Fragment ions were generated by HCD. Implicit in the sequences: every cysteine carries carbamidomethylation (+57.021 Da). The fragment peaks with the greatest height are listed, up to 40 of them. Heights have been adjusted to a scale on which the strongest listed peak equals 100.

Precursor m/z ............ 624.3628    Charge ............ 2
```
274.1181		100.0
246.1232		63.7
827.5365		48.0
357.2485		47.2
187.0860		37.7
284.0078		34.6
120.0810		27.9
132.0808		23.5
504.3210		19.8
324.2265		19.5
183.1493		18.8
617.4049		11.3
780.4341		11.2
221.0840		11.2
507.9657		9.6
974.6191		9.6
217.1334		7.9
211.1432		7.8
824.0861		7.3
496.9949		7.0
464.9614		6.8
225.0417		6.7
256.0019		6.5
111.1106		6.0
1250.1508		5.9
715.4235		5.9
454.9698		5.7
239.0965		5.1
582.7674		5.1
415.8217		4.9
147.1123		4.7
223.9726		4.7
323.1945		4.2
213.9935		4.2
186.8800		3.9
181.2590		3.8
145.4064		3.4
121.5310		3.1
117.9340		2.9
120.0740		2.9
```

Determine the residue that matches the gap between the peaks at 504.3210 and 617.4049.
Taking the difference yields 113.0839, in agreement with leucine or isoleucine (L/I), residue mass 113.0841.

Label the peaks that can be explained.
147.1123 is y1; 357.2485 is y3; 504.3210 is y4; 617.4049 is y5; 827.5365 is y7; 274.1181 is b2; 246.1232 is a2; 183.1493 is internal-PI-CO; 211.1432 is internal-PI; 324.2265 is internal-PIL; 120.0810 is imm(F)

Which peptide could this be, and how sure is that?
{"SWFPILFPIK": "firm"}

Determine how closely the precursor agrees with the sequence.
m/z calculated: 624.3630. Resulting error: -0.3 ppm.

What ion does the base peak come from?
The signal at m/z 274.1181 is annotated b2: the first 2 residues (SW), charge 1+.

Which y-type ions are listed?
y1, y3, y4, y5 and y7.